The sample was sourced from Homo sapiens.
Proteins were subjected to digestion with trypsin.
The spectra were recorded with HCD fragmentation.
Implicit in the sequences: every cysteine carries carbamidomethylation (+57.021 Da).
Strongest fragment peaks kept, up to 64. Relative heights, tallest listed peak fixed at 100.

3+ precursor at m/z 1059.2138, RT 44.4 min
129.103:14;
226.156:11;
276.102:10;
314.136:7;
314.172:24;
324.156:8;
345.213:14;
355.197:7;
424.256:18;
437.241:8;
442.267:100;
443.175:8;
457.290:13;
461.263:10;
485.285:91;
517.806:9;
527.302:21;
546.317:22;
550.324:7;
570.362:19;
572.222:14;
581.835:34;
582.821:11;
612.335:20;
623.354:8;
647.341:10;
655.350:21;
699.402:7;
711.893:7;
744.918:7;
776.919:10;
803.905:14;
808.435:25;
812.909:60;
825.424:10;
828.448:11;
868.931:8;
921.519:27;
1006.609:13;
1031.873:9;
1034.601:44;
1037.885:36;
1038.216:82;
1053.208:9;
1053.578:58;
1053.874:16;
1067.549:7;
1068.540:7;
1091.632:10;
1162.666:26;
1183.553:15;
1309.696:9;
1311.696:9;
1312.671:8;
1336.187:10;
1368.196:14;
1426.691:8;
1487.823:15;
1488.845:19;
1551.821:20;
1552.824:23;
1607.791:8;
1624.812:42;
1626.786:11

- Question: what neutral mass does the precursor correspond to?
  Computed: 3174.620 Da. Method: (m/z − 1.00728) × 3.

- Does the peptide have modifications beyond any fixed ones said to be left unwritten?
  Yes, this peptide has oxidation on M12.

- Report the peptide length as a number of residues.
  28 residues long.

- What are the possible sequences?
  RSLQPPELIGAM[Oxidation]LEPTDEEPKEEKPPTK
Probability: 0.99

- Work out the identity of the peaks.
  129.103 y1-H2O, 226.156 int PK, 276.102 int GAM[Oxidation], 314.136 int PTD, 324.156 int PPE, 345.213 y3, 355.197 int EPK, 424.256 y4-H2O, 437.241 int PPEL, 442.267 y4, 443.175 int EPTD, 457.290 a4, 461.263 b8++, 485.285 b4, 517.806 b9++, 527.302 y9++, 546.317 b10++, 550.324 int PPELI, 570.362 y5, 572.222 int PTDEE, 581.835 b11++, 582.821 y10-H2O++, 612.335 int PKEEK, 647.341 y11-H2O++, 655.350 b12++, 699.402 y6, 711.893 b13++, 803.905 y14-H2O++, 808.435 b7, 812.909 y14++, 828.448 y7, 921.519 b8, 1006.609 a9, 1034.601 b9, 1037.885 precursor-CH4SO+++, 1038.216 precursor-CH4SO+++ isotope, 1053.208 precursor-H2O+++, 1091.632 b10, 1162.666 b11, 1309.696 b12, 1311.696 y11, 1487.823 b14-CH4SO, 1551.821 b14, 1552.824 b14 isotope, 1607.791 y14-NH3, 1624.812 y14

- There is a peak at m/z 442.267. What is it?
  Ion y4 is the peak at m/z 442.267: the last 4 residues (PPTK), charge 1+.

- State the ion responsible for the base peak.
  The peak at m/z 442.267 is the ion y4, which here means the last 4 residues (PPTK), charge 1+.

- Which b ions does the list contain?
  b4, b7, b8, b9, b10, b11, b12, b13 and b14.

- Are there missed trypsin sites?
  The enzyme failed to cut after R1 and K21, giving a count of 2.